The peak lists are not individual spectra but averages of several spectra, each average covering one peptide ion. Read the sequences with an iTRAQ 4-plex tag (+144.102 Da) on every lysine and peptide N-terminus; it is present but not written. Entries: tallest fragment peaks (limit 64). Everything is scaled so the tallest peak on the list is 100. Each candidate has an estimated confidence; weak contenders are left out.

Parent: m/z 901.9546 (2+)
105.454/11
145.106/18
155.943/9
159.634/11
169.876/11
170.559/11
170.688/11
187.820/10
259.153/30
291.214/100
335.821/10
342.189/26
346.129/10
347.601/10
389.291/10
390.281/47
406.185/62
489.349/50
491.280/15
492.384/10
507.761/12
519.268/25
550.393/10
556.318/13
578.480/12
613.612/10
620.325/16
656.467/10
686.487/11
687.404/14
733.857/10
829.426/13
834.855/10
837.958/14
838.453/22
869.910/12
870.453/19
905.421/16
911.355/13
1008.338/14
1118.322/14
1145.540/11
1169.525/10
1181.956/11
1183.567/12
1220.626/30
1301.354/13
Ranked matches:
1) NM(+15.99)ITGNNFM(+15.99)DVVK, probability 0.99
Calculated mass: 1801.8946 Da | Explained intensity: 53% | Cleavages seen: 7 of 12 | Order taken from the database: T4-N7, F8-D10
Annotation: 145.11 -> tag ion, 259.15 -> b1, 291.21 -> y1, 342.19 -> b2-CH4SO, 390.28 -> y2, 406.19 -> b2, 489.35 -> y3, 491.28 -> a3, 519.27 -> b3, 556.32 -> b4-CH4SO, 687.40 -> y5-CH4SO, 905.42 -> b7, 1220.63 -> y10-CH4SO

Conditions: Sample species: Plasmodium falciparum. The fragmentation method was HCD.